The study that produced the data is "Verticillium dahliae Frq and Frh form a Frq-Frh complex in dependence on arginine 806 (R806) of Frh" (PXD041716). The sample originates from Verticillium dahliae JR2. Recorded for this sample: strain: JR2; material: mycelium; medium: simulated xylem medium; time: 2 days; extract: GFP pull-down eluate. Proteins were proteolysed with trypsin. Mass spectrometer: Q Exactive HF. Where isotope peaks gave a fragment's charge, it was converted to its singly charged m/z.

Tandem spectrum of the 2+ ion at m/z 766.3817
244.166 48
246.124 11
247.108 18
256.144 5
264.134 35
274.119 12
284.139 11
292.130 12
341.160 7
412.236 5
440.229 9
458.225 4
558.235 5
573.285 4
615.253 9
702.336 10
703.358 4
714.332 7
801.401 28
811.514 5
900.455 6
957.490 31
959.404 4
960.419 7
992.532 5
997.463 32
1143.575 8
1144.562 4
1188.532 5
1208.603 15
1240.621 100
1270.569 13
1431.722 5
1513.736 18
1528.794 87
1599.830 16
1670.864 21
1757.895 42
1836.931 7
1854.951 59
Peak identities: 244.166 [y2] | 256.144 [internal PW-CO] | 264.134 [a2] | 274.119 [b2-H2O] | 284.139 [internal PW] | 292.130 [b2] | 341.160 [internal PWG] | 440.229 [internal PWGV] | 558.235 [b4-NH3] | 573.285 [y5] | 615.253 [b5-NH3] | 702.336 [y6] | 714.332 [b6-NH3] | 801.401 [y7] | 957.490 [y9] | 1143.575 [y10] | 1240.621 [y11] | 1270.569 [b11-H2O]
Candidate: QYPWGVVEVDDPK
Confidence: 90%
Mods: none; Formula: C71H102N16O22; Error: +8.7 ppm; Intensity explained: 48%; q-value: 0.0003; Measured neutral mass: 1530.749 Da